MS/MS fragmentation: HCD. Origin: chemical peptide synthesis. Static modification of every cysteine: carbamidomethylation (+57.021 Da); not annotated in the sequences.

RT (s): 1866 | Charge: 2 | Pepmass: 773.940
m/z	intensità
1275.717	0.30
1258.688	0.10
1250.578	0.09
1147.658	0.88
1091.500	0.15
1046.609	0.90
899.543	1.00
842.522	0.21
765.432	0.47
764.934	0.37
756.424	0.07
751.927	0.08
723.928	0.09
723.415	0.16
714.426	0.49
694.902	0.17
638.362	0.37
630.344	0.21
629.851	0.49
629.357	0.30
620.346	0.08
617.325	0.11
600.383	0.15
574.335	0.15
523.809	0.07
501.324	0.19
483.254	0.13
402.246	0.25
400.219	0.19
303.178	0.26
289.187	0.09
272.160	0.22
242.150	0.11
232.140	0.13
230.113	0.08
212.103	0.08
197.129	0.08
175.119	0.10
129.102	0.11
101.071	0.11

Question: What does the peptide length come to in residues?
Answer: Peptide length = 15 residues.

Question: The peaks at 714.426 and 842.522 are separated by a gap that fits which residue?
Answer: The gap amounts to 128.096; the matching residue is lysine (K) at residue mass 128.095.

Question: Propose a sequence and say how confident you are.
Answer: TGIQTFGKNVVVAGR
P(correct): 0.99

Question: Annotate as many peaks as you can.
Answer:
101.071  imm Q
175.119  y1
212.103  int QT-18
230.113  int QT
232.140  y2
242.150  int IQ
272.160  b3
303.178  y3
400.219  b4
402.246  y4
483.254  b5-18
523.809  y10(2+)
574.335  y11(2+)
600.383  y6
629.357  y12-18(2+)
629.851  y12-17(2+)
638.362  y12(2+)
694.902  y13(2+)
714.426  y7
723.415  y14(2+)
764.934  parent-18(2+)
765.432  parent-17(2+)
842.522  y8
899.543  y9
1046.609  y10
1147.658  y11
1258.688  y12-17
1275.717  y12

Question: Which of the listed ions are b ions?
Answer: b3 and b4.

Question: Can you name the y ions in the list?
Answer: y1, y2, y3, y4, y6, y7, y8, y9, y10, y11, y12, y13 and y14.